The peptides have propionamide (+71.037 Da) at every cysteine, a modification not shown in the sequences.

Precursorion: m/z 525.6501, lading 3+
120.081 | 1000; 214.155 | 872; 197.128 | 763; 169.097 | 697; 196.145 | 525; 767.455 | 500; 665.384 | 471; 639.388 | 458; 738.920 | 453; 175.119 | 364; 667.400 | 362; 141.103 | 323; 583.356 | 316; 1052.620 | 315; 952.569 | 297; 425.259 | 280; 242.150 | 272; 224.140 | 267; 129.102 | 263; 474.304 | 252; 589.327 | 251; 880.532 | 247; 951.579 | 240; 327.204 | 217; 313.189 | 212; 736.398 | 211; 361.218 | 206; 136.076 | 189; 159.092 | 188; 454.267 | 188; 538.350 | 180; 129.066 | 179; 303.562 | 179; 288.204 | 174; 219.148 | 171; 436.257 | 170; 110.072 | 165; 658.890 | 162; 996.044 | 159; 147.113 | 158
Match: QLPALTALQTLHLR
Reliability: 0.99
Chemical formula: C71H123N21O19; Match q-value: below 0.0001; Organism: Bos taurus; Order not shown by the fragments: Q1-L2, P3-A4
Ion assignments:
120.081 | 1000 n/a; 214.155 | 872 a2; 197.128 | 763 n/a; 169.097 | 697 internal-PA; 196.145 | 525 n/a; 767.455 | 500 y6; 665.384 | 471 n/a; 639.388 | 458 y5; 738.920 | 453 n/a; 175.119 | 364 y1; 667.400 | 362 y12^2; 141.103 | 323 internal-PA-28; 583.356 | 316 y10^2; 1052.620 | 315 y9; 952.569 | 297 n/a; 425.259 | 280 y3; 242.150 | 272 b2; 224.140 | 267 b2-18; 129.102 | 263 n/a; 474.304 | 252 n/a; 589.327 | 251 n/a; 880.532 | 247 y7; 951.579 | 240 y8; 327.204 | 217 n/a; 313.189 | 212 internal-ALQ; 736.398 | 211 n/a; 361.218 | 206 n/a; 136.076 | 189 n/a; 159.092 | 188 n/a; 454.267 | 188 internal-PALTA; 538.350 | 180 y4; 129.066 | 179 n/a; 303.562 | 179 n/a; 288.204 | 174 y2; 219.148 | 171 n/a; 436.257 | 170 n/a; 110.072 | 165 imm H; 658.890 | 162 y12-17^2; 996.044 | 159 n/a; 147.113 | 158 n/a
Likely co-fragmented peptide: VFNRPILFDIVSR, 3+, precursor 525.97. Ions: y3 361.22, y4 474.30, y5 589.33, y6 736.40

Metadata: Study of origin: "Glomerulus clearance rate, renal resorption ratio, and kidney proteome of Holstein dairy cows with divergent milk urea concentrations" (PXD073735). The sample was prepared from Bos taurus. Proteolysis was carried out with trypsin. Data were collected on Q Exactive HF.